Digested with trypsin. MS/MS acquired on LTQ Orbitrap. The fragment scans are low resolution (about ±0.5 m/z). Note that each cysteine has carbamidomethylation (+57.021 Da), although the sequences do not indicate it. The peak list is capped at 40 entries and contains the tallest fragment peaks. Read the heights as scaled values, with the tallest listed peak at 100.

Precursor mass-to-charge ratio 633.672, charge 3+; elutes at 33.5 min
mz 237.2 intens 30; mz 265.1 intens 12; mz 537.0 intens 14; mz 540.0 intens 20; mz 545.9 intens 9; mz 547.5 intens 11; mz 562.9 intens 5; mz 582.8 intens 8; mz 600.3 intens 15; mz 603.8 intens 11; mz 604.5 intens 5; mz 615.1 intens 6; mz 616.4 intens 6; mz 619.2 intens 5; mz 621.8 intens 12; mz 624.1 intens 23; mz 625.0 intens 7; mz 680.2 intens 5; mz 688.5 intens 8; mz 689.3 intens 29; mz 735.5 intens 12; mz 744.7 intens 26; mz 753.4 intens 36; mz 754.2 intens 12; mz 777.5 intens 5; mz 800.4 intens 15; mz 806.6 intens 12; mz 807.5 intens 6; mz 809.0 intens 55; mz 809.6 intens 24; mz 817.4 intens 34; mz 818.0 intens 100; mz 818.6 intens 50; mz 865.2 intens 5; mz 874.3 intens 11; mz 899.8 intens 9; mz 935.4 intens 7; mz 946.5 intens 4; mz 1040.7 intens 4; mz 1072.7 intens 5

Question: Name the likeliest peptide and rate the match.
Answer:
1) TYEEGLK[+6.0201]HEANNLQLK[+6.0201] - 0.99

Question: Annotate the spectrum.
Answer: y6+ (735.5), y7+ +A (806.6), y8+ +E (935.4), y9+ +H (1072.7), y9++ (537.0), y10++ +K[+6.0201] (603.8), y12++ +GL (689.3), y15++ +YEE (899.8), y15+++ (600.3), b2+ +TY (265.1), b9++ (547.5), b10++ +A (582.8), b14++ (817.4), b15++ +L (874.3), y12-H2O++ (680.2), b8-H2O+ (946.5), b15-H2O++ (865.2), a2+ (237.2), b13-H2O++ or y13-H2O++ (744.7), b13++ or y13++ (753.4), y7+ isotope (807.5)

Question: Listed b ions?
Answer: b2, b9, b10, b14 and b15.

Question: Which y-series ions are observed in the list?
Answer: y6, y7, y8, y9, y10, y12 and y15.

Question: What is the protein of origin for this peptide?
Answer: Stress-induced-phosphoprotein 1 (Stip1, Q60864), residues 94 to 109.

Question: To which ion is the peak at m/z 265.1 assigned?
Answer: m/z 265.1 is identified as b2+, representing the first 2 residues (TY), charge 1+.